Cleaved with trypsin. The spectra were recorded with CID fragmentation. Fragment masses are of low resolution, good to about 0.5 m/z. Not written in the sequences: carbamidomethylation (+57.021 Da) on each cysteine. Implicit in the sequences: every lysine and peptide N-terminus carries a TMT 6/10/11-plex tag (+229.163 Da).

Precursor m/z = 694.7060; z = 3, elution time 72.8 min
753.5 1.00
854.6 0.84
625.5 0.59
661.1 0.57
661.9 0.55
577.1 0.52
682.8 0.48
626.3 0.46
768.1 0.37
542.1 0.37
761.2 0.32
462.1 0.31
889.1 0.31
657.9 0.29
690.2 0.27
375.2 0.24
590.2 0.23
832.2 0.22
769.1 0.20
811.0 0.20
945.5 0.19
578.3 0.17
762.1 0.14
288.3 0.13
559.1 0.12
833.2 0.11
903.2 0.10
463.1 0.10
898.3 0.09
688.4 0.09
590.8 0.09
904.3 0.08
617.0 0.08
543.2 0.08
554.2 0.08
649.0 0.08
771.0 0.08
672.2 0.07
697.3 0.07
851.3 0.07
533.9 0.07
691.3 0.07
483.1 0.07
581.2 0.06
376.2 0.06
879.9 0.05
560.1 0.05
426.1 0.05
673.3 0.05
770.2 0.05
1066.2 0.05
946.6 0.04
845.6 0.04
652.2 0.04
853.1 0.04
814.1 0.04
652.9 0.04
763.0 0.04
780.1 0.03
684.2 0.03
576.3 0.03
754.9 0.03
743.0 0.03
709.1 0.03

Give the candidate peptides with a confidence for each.
* SGPAPEPSGGLAAALDSSLR	99%

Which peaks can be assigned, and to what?
288.3,y2
375.2,y3
376.2,y3 13C
462.1,y4
463.1,y4 13C
542.1,b4
543.2,b4 13C
559.1,y5-H2O
577.1,y5
578.3,y5 13C
590.2,b11^2
625.5,b12^2
657.9,y14^2
661.1,b13^2
672.2,y6-H2O
690.2,y6
691.3,y6 13C
753.5,b15^2
761.2,y7
762.1,y7 13C
768.1,b6
769.1,b6 13C
771.0,y16^2
811.0,b16^2
832.2,y8
833.2,y8 13C
854.6,b17^2 or y18^2
889.1,b18-H2O^2
898.3,b18^2
903.2,y9
945.5,b19-H2O^2

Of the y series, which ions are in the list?
y2, y3, y4, y5, y6, y7, y8, y9, y14 and y16.

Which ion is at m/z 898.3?
The m/z 898.3 peak is b18^2, meaning the first 18 residues (SGPAPEPSGGLAAALDSS), charge 2+.

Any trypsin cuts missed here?
No missed sites.

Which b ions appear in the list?
b4, b6, b11, b12, b13, b15, b16 and b18.